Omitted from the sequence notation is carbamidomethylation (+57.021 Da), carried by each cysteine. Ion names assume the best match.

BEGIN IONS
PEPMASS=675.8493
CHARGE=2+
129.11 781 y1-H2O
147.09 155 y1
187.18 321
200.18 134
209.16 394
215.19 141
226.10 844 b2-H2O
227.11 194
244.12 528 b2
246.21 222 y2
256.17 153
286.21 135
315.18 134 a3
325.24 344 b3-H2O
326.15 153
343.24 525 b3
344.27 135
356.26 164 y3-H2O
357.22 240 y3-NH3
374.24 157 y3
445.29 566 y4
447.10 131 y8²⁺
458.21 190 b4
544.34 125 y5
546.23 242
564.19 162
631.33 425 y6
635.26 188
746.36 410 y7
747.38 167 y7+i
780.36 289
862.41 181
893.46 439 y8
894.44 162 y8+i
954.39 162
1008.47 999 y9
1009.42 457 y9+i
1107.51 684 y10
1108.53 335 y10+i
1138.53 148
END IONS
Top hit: DKVDFDSVAQVK
Probability: 99%
Chemical formula: C59H95N15O21 | Precursor error: +1.0 ppm | Intensity explained: 75% | Backbone bonds with an ion: 10 of 11 | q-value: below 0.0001 | Species: Trichodesmium erythraeum | Measured neutral mass: 1349.684 Da | Order not shown by the fragments: D1-K2

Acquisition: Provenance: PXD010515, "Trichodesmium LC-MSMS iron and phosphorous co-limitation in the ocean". Derived from Trichodesmium erythraeum IMS101. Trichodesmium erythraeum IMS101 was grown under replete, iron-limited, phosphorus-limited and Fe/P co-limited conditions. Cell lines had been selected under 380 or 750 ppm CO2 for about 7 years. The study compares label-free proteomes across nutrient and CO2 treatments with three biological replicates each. Recorded for this sample: strain: IMS101. Cleaved with trypsin. Acquisition was done on Orbitrap Fusion. Fragment masses are of low resolution, good to about 0.5 m/z.